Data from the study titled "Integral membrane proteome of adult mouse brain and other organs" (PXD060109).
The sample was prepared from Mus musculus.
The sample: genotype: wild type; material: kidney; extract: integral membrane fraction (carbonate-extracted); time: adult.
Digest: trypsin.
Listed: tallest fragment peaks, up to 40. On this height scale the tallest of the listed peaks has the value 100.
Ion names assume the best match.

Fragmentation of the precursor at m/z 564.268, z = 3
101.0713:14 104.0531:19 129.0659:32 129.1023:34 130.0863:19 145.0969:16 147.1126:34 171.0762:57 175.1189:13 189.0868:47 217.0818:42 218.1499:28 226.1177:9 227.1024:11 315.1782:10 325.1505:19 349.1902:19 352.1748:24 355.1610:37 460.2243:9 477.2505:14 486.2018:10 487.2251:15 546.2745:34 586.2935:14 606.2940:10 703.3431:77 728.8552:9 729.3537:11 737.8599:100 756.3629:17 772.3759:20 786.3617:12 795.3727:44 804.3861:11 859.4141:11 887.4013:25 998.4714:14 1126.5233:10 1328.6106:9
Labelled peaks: y1 +K = 147.1126 | y2 +A = 218.1499 | y3 +M = 349.1902 | y4 +Q = 477.2505 | y5 +E = 606.2940 | y6 +P = 703.3431 | y6++ = 352.1748 | y7 +T = 804.3861 | y13++ = 737.8599 | y14++ +N[Deamidated] = 795.3727 | b2 +TN[Deamidated] = 217.0818 | b7 = 756.3629 | b8 +M = 887.4013 | y1-H2O = 129.1023 | y1-NH3 = 130.0863 | y4-NH3 = 460.2243 | y13-H2O++ = 728.8552 | y13-NH3++ = 729.3537 | y14-H2O++ = 786.3617 | a2 = 189.0868 | a8 = 859.4141 | PQ internal = 226.1177 | PE internal = 227.1024 | GTR internal = 315.1782 | PEQ internal = 355.1610 | PEQM internal = 486.2018 | Imm-Q = 101.0713 | Imm-M = 104.0531
Best hit: TN[Deamidated]GTRPQMTPEQMAK (99%)
PTMs: deamidation on N2; Formula: C68H115N21O25S2; Calculated mass: 1689.7814 Da; Share of listed intensity explained: 74%; Protein match: Unconventional myosin-VI (Myo6, V9GX76); Residues: 1046-1060; Protein's organism: Mus musculus